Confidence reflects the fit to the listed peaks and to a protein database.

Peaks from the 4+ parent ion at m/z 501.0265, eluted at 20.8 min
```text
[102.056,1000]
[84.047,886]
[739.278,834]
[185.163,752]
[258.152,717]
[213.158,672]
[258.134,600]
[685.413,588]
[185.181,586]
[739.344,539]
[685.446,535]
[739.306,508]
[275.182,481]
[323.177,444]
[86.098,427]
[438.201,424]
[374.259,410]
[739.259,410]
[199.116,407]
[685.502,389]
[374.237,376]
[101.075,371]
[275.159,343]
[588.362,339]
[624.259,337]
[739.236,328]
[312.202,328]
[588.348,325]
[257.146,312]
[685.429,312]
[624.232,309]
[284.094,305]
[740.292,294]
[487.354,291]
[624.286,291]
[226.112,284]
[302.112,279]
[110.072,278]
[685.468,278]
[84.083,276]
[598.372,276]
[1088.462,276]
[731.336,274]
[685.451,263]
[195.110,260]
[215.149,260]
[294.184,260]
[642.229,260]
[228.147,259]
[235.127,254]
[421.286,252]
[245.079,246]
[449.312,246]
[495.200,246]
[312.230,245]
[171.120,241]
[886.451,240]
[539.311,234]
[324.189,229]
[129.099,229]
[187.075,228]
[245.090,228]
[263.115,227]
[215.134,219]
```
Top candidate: VLVHPPQDGEDEPTLVQK, probability 0.90
Calculated monoisotopic mass: 2000.0215 Da | Error: +27.7 ppm | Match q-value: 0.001 | Order not shown by the fragments: V1-L2, H4-D8, G9-E12, T14-L15, Q17-K18
Fragment annotation:
```text
[102.056,1000] immonium E
[84.047,886] immonium E-H2O
[739.278,834] ?
[185.163,752] a(2)
[258.152,717] y(2)-NH3
[213.158,672] b(2)
[258.134,600] ?
[685.413,588] ?
[185.181,586] ?
[739.344,539] ?
[685.446,535] ?
[739.306,508] ?
[275.182,481] y(2)
[323.177,444] ?
[86.098,427] immonium L/I
[438.201,424] int(PPQD)
[374.259,410] ?
[739.259,410] ?
[199.116,407] ?
[685.502,389] ?
[374.237,376] y(3)
[101.075,371] ?
[275.159,343] ?
[588.362,339] y(5)
[624.259,337] int(PPQDGE)
[739.236,328] ?
[312.202,328] ?
[588.348,325] ?
[257.146,312] ?
[685.429,312] y(6)
[624.232,309] ?
[284.094,305] ?
[740.292,294] ?
[487.354,291] ?
[624.286,291] ?
[226.112,284] ?
[302.112,279] ?
[110.072,278] immonium H
[685.468,278] ?
[84.083,276] immonium K-NH3
[598.372,276] ?
[1088.462,276] ?
[731.336,274] ?
[685.451,263] ?
[195.110,260] ?
[215.149,260] ?
[294.184,260] ?
[642.229,260] int(PQDGED)
[228.147,259] ?
[235.127,254] ?
[421.286,252] ?
[245.079,246] ?
[449.312,246] ?
[495.200,246] ?
[312.230,245] b(3)
[171.120,241] ?
[886.451,240] b(8)
[539.311,234] int(PTLVQ)
[324.189,229] ?
[129.099,229] y(1)-H2O
[187.075,228] ?
[245.090,228] ?
[263.115,227] ?
[215.134,219] ?
```

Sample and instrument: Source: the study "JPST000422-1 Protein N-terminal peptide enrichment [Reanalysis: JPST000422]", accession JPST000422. Sample details: run type: fraction series; organism: Homo sapiens; strain: HEK293T; material: cells; extract: TrypN digest, SCX salt gradient fractionation; fraction: SCX fraction 27. Proteins were digested with trypsin. Acquisition was done on Orbitrap Fusion Lumos.